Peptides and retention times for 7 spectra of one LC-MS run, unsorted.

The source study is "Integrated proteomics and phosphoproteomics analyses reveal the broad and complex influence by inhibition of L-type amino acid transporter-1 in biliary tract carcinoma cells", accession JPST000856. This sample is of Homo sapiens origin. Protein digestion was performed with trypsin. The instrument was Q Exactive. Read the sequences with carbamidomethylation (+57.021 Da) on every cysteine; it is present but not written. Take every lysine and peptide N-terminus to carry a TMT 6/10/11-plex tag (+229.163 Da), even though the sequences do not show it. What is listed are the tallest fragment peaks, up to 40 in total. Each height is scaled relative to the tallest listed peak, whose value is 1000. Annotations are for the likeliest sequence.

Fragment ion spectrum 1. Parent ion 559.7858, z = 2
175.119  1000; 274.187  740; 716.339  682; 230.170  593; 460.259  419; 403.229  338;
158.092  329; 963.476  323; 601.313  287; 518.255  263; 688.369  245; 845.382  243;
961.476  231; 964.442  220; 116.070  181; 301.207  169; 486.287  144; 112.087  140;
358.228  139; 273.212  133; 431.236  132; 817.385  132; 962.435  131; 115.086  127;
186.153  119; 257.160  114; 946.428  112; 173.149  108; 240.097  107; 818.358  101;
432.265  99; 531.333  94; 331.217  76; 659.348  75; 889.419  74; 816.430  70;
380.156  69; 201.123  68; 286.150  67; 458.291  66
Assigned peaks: imm(R-NH3) at 112.09; y1-NH3+ at 158.09; y1+ at 175.12; whole tag at 230.17; y2-NH3+ at 257.16; a1+ at 273.21; y2+ at 274.19; b1+ at 301.21; b2+ at 358.23; y3+ at 403.23; a3+ at 458.29; b3+ at 486.29; y4+ at 518.26; b4+ at 601.31; b5+ at 716.34; a6+ at 817.39; y7+ at 818.36; b6+ at 845.38
Peptide candidates: {"AGQDDEVR": 0.99}
Eluted at 36.3 min

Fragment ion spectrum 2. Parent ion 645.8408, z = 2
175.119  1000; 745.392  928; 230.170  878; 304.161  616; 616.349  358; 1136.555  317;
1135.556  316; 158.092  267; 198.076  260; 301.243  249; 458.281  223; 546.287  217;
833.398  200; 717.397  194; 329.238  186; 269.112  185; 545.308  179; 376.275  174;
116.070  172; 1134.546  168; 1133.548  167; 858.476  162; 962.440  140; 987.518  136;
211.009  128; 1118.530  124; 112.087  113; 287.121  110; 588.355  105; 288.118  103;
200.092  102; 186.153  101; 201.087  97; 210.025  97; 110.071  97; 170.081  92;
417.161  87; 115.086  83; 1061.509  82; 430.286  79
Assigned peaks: imm(R-NH3) at 112.09; y1-NH3+ at 158.09; y1+ at 175.12; int. AE at 201.09; whole tag at 230.17; int. ESA at 288.12; a1+ at 301.24; y2+ at 304.16; b1+ at 329.24; int. ESAE at 417.16; a2+ at 430.29; b2+ at 458.28; b3+ at 545.31; y4+ at 546.29; a4+ at 588.36; b4+ at 616.35; a5+ at 717.40; b5+ at 745.39; y7+ at 833.40; b6+ at 858.48; y8+ at 962.44; b7+ at 987.52
Peptide candidates: {"VESAEIEER": 0.99}
Eluted at 62.5 min

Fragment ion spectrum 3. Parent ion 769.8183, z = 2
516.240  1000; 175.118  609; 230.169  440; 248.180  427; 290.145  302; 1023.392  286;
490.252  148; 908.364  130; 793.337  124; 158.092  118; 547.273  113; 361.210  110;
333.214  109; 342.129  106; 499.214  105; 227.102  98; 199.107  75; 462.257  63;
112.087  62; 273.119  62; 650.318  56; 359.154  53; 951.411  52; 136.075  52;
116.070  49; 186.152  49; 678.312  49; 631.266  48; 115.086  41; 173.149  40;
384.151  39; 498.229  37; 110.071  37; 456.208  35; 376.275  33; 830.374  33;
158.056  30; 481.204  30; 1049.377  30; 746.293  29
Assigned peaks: imm(R-NH3) at 112.09; y1-NH3+ at 158.09; y1+ at 175.12; int. PE-CO at 199.11; int. PE at 227.10; whole tag at 230.17; y2-NH3+ at 273.12; y2+ at 290.15; a1+ at 333.21; int. DPE at 342.13; b1+ at 361.21; a2+ at 462.26; b2+ at 490.25; y4-H2O+ at 498.23; y4-NH3+ at 499.21; y4+ at 516.24; b3+ at 547.27; y5+ at 631.27; a4+ at 650.32; b4+ at 678.31; y6+ at 746.29; b5+ at 793.34; b6+ at 908.36; b7+ at 1023.39; y9+ at 1049.38
Peptide candidates: {"MEGMDDDPEDR": 0.99}
Eluted at 68.2 min

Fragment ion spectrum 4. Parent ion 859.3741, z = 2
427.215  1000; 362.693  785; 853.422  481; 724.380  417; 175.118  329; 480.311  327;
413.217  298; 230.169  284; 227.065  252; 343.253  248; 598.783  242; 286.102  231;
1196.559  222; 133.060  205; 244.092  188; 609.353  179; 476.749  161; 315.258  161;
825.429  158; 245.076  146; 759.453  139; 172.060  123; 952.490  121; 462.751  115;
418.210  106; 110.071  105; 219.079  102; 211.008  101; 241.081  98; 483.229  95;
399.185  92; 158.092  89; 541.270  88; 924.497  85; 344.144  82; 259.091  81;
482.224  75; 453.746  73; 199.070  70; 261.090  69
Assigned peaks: imm(H) at 110.07; y1+ at 133.06; whole tag at 230.17; int. EE-H2O at 241.08; y2-H2O+ at 244.09; y2-NH3+ at 245.08; int. EE at 259.09; int. ME at 261.09; a1+ at 315.26; b1+ at 343.25; int. DEV at 344.14; b6++ at 476.75; b2+ at 480.31; b7++ at 541.27; b8++ at 598.78; b3+ at 609.35; b4+ at 724.38; a5+ at 825.43; b5+ at 853.42; a6+ at 924.50; b6+ at 952.49; b8+ at 1196.56
Peptide candidates: {"IHEDEVEDMEEN": 0.99}
Eluted at 76.8 min

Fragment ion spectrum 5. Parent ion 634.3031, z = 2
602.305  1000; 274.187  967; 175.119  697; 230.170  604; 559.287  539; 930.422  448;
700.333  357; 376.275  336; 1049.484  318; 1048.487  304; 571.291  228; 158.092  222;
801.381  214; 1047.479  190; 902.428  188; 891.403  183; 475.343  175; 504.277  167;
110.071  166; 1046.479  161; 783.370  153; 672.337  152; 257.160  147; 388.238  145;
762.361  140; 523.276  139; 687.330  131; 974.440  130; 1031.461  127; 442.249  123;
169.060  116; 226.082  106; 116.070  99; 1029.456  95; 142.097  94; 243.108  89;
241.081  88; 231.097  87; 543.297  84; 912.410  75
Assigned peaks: y1-NH3+ at 158.09; y1+ at 175.12; whole tag at 230.17; y2-NH3+ at 257.16; y2+ at 274.19; b2-CH4SO+ at 442.25; y4+ at 504.28; b3-CH4SO+ at 571.29; prec-CH4SO++ at 602.31; b4-CH4SO+ at 700.33; y6+ at 762.36; b5-CH4SO+ at 801.38; y7+ at 891.40; b6-CH4SO+ at 930.42
Peptide candidates: {"M[+15.9949]EEETEVR": 0.99}
Eluted at 42.2 min

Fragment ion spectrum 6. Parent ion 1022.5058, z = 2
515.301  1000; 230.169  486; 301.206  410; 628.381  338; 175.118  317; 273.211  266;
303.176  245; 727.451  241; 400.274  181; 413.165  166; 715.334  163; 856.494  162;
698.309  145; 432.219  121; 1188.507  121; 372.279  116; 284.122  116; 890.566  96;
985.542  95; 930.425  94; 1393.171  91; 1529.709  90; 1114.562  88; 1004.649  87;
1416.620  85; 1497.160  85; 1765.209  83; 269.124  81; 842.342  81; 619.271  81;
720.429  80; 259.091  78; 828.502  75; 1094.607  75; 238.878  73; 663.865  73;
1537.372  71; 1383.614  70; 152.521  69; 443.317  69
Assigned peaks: y1+ at 175.12; whole tag at 230.17; int. EE at 259.09; a1+ at 273.21; int. PGE at 284.12; b1+ at 301.21; y2+ at 303.18; a2+ at 372.28; b2+ at 400.27; int. PGEE at 413.17; y3+ at 432.22; b3+ at 515.30; b4+ at 628.38; y6-NH3+ at 698.31; y6+ at 715.33; b5+ at 727.45; a6+ at 828.50; b6+ at 856.49; y9+ at 930.43; b7+ at 985.54; y11+ at 1188.51; y13+ at 1416.62; y14+ at 1529.71
Peptide candidates: {"AVDLVEEESGAPGEEQR": 0.99}
Eluted at 89.2 min

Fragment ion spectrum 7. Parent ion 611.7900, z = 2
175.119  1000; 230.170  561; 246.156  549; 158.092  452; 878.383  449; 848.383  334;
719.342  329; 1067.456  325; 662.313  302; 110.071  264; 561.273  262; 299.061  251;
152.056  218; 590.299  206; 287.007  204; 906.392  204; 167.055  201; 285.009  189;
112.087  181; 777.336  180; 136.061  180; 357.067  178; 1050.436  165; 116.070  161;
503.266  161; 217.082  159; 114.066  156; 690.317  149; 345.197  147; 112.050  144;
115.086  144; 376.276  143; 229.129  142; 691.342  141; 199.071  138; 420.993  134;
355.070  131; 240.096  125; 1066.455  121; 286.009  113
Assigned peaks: imm(R-NH3) at 112.09; y1-NH3+ at 158.09; y1+ at 175.12; y2-NH3+ at 229.13; whole tag at 230.17; y2+ at 246.16; b1+ at 345.20; b3+ at 503.27; b4+ at 590.30; a5+ at 691.34; b5+ at 719.34; b6+ at 848.38; y8+ at 878.38
Peptide candidates: {"DSASEEEAR": 0.99}
Eluted at 33.1 min